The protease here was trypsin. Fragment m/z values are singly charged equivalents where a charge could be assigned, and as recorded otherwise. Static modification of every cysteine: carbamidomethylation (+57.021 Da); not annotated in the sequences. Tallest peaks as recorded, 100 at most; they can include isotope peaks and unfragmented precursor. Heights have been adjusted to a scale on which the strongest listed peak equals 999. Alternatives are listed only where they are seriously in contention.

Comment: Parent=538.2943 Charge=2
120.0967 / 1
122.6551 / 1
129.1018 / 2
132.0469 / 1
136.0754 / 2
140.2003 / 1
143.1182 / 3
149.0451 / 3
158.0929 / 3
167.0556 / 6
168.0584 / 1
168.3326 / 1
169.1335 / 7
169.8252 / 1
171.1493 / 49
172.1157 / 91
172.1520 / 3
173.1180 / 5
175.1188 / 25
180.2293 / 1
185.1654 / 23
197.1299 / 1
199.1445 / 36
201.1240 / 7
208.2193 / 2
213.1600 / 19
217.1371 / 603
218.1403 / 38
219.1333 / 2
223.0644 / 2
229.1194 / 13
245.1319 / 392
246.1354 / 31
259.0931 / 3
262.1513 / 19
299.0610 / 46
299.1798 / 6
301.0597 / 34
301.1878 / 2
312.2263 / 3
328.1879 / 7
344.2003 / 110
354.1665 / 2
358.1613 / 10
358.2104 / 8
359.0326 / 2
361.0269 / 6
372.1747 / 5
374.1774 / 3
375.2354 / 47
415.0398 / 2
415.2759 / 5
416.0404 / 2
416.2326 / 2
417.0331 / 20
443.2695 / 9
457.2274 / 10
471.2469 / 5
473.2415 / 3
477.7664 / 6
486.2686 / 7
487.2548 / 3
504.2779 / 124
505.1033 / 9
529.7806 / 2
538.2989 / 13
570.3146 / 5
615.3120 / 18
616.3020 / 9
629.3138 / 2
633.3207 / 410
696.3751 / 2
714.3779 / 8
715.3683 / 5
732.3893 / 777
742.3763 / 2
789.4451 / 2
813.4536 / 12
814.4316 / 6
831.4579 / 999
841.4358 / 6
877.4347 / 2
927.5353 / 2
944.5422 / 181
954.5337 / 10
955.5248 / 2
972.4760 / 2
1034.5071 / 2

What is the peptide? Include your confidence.
MLVVEELSR
Confidence in the match: near certain

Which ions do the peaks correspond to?
831.4579,y7
732.3893,y6
217.1371,a2
633.3207,y5
245.1319,b2
944.5422,y8
504.2779,y4
344.2003,b3
171.1493,VV-CO internal
375.2354,y3
218.1403,a2 isotope
199.1445,VV internal
246.1354,b2 isotope
175.1188,y1
185.1654,LV-CO internal
262.1513,y2
213.1600,LV internal
615.3120,y5-H2O
229.1194,VE internal
538.2989,parent 2+
813.4536,y7-H2O
457.2274,VVEE internal
358.1613,VEE internal
443.2695,b4
358.2104,y3-NH3
714.3779,y6-H2O
486.2686,y4-H2O
328.1879,VVE internal
201.1240,LS internal
814.4316,b7
715.3683,y6-NH3
471.2469,VEEL internal
415.2759,a4
372.1747,EEL internal
259.0931,EE internal
312.2263,LVV internal
172.1520,VV-CO internal isotope
487.2548,y4-NH3
158.0929,y1-NH3
416.2326,y7 2+
354.1665,EEL-H2O internal
529.7806,parent-NH3 2+

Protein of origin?
Short/branched chain specific acyl-CoA dehydrogenase, mitochondrial (LOC118276297, A0A2H1WIL0, Spodoptera frugiperda), residues 106 to 114; it is shared, with other genes numbering 1.

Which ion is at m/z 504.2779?
m/z 504.2779 = y4; the last 4 residues (ELSR), charge 1+.